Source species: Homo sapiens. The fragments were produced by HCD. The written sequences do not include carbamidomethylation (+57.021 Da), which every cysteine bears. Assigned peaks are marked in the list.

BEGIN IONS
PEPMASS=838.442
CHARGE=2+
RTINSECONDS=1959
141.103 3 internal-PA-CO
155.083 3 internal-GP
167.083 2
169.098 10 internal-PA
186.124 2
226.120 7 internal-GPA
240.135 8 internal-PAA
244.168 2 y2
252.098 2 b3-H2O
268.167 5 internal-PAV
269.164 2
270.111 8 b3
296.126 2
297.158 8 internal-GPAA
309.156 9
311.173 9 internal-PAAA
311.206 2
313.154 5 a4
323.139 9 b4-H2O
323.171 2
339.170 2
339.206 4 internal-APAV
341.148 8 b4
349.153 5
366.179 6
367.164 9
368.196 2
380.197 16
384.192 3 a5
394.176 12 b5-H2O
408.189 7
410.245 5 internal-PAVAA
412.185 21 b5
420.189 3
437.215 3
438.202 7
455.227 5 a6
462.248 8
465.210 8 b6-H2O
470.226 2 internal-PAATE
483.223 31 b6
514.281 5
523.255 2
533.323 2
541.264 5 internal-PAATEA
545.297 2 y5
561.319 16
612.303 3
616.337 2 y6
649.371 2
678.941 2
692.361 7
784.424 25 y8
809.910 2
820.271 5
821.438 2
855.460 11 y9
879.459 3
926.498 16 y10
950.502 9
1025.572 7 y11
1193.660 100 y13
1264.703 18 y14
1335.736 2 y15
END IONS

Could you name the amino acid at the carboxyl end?
Residue: lysine (K).

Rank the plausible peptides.
N(+0.98)GPAAAPAVAAPAATEAPK
Probability correct: 99%